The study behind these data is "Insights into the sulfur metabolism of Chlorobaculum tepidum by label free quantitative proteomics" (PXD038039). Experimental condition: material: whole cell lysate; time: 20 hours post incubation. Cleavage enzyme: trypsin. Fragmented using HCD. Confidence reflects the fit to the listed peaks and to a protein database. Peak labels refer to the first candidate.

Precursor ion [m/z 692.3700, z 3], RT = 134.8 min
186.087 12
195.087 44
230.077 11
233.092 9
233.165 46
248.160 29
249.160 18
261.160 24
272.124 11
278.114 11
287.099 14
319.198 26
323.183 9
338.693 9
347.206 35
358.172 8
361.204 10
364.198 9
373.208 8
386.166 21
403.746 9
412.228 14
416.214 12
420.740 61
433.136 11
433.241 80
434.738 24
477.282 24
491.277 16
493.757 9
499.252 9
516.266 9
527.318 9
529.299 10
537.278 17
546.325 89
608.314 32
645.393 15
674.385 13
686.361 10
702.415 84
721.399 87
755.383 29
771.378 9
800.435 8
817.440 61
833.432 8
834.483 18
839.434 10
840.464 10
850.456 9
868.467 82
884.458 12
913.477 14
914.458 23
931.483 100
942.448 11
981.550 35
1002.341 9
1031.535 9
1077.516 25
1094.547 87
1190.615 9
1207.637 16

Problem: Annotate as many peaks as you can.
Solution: internal-NA = 186.087, b_2 = 195.087, internal-ND = 230.077, internal-IF-CO = 233.165, y_2 = 248.160, internal-IF = 261.160, internal-DGV = 272.124, internal-YN = 278.114, internal-NDG = 287.099, y_3 = 319.198, b_3 = 323.183, b_7 2+ = 361.204, internal-NDGV = 386.166, y_4-NH3 = 416.214, y_4 = 433.241, b_8 2+ = 434.738, b_9 2+ = 491.277, y_5-NH3 = 529.299, b_5 = 537.278, y_5 = 546.325, b_6 = 608.314, y_6 = 645.393, parent-H2O 3+ = 686.361, y_7 = 702.415, b_7 = 721.399, y_8 = 817.440, b_8-H2O = 850.456, b_8 = 868.467, y_9-H2O = 913.477, y_9 = 931.483, b_9 = 981.550, y_10-NH3 = 1077.516, y_10 = 1094.547, y_11-NH3 = 1190.615, y_11 = 1207.637

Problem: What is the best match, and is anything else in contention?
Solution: GHKVDAIFLYNDGVINATK
Est. probability: 99%
Other candidates: -

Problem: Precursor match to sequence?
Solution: The computed m/z is 692.3689; the error is therefore +1.7 ppm.

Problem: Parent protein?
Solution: DsrE protein (dsrE, Q8KE37), residues 31 to 49.

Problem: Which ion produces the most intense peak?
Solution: It is y_9 at m/z 931.483: the last 9 residues (NDGVINATK), charge 1+.